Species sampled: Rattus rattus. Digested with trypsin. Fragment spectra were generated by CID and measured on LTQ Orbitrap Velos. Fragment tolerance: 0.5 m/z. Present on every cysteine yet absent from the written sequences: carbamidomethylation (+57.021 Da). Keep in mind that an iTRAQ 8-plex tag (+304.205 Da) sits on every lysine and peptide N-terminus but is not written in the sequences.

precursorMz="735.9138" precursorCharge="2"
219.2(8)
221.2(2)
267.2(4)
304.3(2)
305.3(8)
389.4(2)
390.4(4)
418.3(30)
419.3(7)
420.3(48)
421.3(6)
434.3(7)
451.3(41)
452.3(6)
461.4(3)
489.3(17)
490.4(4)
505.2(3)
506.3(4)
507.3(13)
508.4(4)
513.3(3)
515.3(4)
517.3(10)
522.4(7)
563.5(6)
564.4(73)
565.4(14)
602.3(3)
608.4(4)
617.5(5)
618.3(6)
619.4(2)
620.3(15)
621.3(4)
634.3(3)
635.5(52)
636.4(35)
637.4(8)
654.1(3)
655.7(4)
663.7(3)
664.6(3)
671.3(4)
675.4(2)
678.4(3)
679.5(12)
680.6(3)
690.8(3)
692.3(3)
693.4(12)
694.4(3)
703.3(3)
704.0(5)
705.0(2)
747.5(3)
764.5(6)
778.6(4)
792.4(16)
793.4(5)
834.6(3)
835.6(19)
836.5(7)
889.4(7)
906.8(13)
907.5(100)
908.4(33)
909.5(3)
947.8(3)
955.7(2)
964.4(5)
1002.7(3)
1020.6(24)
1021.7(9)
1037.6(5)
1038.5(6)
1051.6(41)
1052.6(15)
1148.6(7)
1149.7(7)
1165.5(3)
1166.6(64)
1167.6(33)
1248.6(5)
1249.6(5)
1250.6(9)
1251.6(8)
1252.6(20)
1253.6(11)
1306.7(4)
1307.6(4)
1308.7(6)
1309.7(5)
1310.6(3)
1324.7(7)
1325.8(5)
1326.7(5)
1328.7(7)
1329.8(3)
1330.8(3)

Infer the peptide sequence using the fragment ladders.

The precursor at m/z 735.9138, charge 2+, has a neutral mass of 1469.813 Da.

y series, reading in from the C-terminus, initial value water plus a proton (19.018):
y1 451.3: +432.3 = K(+304.21)
y2 564.4: +113.1 = L/I
y3 679.5: +115.1 = D
y4 778.6: +99.1 = V
y5 835.6: +57.0 = G
y7 1051.6: +216.0 = possibly D + T, or E + S (order not shown)
Last y ion to whole peptide (MH+): 419.2 = D with the terminal +304.21

b ions, from the N-terminus, starting at a proton (1.007):
b1 420.3: +419.3 = D with the terminal +304.21
b2 507.3: +87.0 = S
b(n) 693.4: +186.1 = possibly W, or A + D, or E + G, or S + V (order not shown)
b(n) 792.4: +99.0 = V
b(n) 907.5: +115.1 = D
b(n) 1020.6: +113.1 = L/I
Delta (MH+ - H2O - last b): 432.2 = K(+304.21)

b 507.3 plus y 835.6 differs from the neutral mass plus two protons by 128.9 = E

Assigned peptide DSEGVDIK, theoretical mass 1469.819 Da. These steps cannot tell L from I.

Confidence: 99%
Peaks accounted for:
* 451.3 = y1
* 564.4 = y2
* 679.5 = y3
* 778.6 = y4
* 835.6 = y5
* 418.3 = y5 2+
* 1051.6 = y7
* 420.3 = b1
* 507.3 = b2
* 693.4 = b4
* 792.4 = b5
* 907.5 = b6
* 1020.6 = b7
* 434.3 = y1-NH3
* 517.3 = y7-H2O 2+
* 489.3 = b2-H2O
* 618.3 = b3-H2O
* 675.4 = b4-H2O
* 889.4 = b6-H2O
* 608.4 = a3
* 764.5 = a5
* 421.3 = b1 iso1
* 452.3 = y1 iso1
* 490.4 = b2-H2O iso1
* 508.4 = b2 iso1
* 565.4 = y2 iso1
* 619.4 = b3-H2O iso1
* 680.6 = y3 iso1
* 694.4 = b4 iso1
* 793.4 = b5 iso1
* 836.5 = y5 iso1
* 908.4 = b6 iso1
* 1021.7 = b7 iso1
* 1052.6 = y7 iso1